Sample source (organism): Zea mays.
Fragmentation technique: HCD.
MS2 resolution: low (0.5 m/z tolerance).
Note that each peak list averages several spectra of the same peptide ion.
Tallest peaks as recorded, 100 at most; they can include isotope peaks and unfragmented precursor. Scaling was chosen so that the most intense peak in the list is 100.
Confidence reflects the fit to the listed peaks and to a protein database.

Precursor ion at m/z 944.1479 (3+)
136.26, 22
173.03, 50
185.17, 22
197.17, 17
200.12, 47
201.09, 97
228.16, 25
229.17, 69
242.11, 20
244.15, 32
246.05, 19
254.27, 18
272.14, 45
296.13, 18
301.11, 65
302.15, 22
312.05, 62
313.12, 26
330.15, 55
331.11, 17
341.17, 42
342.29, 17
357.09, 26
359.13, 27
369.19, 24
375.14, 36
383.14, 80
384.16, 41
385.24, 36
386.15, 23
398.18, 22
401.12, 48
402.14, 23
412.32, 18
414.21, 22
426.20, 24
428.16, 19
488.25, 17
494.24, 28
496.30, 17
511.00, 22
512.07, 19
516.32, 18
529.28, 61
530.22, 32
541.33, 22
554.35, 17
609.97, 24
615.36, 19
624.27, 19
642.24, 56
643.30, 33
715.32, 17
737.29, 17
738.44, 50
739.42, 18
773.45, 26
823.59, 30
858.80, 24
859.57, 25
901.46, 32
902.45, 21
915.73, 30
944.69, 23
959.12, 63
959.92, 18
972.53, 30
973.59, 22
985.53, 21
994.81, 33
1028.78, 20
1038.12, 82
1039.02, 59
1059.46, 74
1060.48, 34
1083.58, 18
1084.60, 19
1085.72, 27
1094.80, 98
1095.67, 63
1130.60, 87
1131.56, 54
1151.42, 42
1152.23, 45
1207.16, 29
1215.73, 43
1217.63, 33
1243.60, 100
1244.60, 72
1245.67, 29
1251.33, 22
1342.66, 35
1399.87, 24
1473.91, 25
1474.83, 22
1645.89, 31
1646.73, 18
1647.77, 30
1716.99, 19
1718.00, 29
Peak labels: Y immonium (136.26); a_2+ (201.09); b_2+ (229.17); y_2+ (272.14); b_3+ (330.15); b_4-H2O+ (383.14); b_4+ (401.12); y_4-H2O+ (496.30); a_6+ (615.36); y_13++ (737.29); y_6+ (738.44); y_6+ isotope (739.42); y_15++ (823.59); y_16++ (858.80); y_7+ (901.46); y_7+ isotope (902.45); y_17++ (915.73); y_18++ (959.12); y_8+ (972.53); y_8+ isotope (973.59); y_19-H2O++ (985.53); y_19++ (994.81); y_20++ (1038.12); y_9+ (1059.46); y_9+ isotope (1060.48); y_21-H2O++ (1085.72); y_21++ (1094.80); y_10+ (1130.60); y_10+ isotope (1131.56); y_22++ (1151.42); y_23++ (1215.73); y_11+ (1243.60); y_11+ isotope (1244.60); y_24++ (1251.33); y_12+ (1342.66); y_13+ (1473.91); y_13+ isotope (1474.83); y_15+ (1645.89); y_15+ isotope (1646.73); y_16+ (1716.99)
Possible sequences:
1. DITAQ(deam)IISASIAGDMVLASAYSHELPR, 99%
PTMs: deamidation on Q5; Intensity explained: 50%; Backbone bonds with an ion: 20 of 26; Residues whose order the peaks leave open: D1-I2, G13-D14, S22-L25, P26-R27